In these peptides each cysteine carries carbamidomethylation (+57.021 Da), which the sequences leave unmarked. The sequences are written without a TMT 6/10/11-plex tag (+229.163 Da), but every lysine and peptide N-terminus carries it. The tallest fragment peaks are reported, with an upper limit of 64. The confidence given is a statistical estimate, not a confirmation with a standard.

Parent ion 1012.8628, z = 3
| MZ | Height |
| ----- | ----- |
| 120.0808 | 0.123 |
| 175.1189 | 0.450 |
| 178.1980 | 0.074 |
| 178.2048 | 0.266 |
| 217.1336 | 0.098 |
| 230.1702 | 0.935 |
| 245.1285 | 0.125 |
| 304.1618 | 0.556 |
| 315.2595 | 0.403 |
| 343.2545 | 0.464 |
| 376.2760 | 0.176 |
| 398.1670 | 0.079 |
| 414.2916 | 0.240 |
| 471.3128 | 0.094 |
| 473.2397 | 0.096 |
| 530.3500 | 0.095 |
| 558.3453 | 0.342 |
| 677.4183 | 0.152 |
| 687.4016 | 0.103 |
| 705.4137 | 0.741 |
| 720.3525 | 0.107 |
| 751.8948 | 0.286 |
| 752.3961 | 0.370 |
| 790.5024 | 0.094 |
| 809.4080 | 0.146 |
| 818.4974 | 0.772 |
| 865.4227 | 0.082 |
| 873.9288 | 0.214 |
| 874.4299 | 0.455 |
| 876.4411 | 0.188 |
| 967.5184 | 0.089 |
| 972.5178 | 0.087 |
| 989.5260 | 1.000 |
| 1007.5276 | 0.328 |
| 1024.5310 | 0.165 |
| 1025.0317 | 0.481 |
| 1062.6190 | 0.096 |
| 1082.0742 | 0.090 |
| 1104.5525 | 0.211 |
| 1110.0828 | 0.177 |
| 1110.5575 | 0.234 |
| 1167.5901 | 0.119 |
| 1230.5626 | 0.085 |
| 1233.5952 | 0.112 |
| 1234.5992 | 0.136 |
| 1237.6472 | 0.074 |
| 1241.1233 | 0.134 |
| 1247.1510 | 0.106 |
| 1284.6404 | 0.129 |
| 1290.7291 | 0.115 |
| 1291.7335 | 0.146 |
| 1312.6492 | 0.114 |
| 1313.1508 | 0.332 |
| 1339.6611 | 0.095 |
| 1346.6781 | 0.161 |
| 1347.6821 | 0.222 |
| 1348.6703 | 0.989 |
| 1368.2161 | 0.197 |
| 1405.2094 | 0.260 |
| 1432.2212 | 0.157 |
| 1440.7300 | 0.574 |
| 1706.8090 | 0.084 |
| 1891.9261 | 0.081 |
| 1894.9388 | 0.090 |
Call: IAGSFLPFLDEDRLEDLGVSSLEER
Match probability: 99%
Next best: none close
Mods: only the fixed ones; Precursor mass error: +0.4 ppm; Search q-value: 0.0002; Protein's organism: Mus musculus; Order taken from the database: P7-F8, L9-D10, G18-V19, S20-E23
Identified fragments: 120.0808 immonium F; 175.1189 y1; 217.1336 int PF-28; 230.1702 whole tag; 245.1285 int PF; 304.1618 y2; 315.2595 a1; 343.2545 b1; 414.2916 b2; 471.3128 b3; 473.2397 int PFLD; 530.3500 a4; 558.3453 b4; 677.4183 a5; 687.4016 b5-18; 705.4137 b5; 720.3525 y6; 751.8948 y13^2; 752.3961 y13^2 iso1; 790.5024 a6; 809.4080 y14^2; 818.4974 b6; 865.4227 y15-17^2; 873.9288 y15^2; 876.4411 y8; 989.5260 y9; 1024.5310 b16^2; 1062.6190 b8; 1104.5525 y10; 1233.5952 y11; 1234.5992 y11 iso1; 1237.6472 b21-17^2; 1290.7291 b10; 1291.7335 b10 iso1; 1346.6781 y12; 1347.6821 y12 iso1

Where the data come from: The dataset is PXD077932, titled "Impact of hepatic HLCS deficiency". Sample species: Mus musculus. Sample details: run type: fraction series; material: liver; genotype: Hlcs floxed; time: 24 h fasted; tmt mix: eGFP-injected control and iCre-injected Hlcs liver knockout; fraction: 6. The digestion used trypsin. How were the spectra acquired? On Orbitrap Fusion Lumos, using HCD.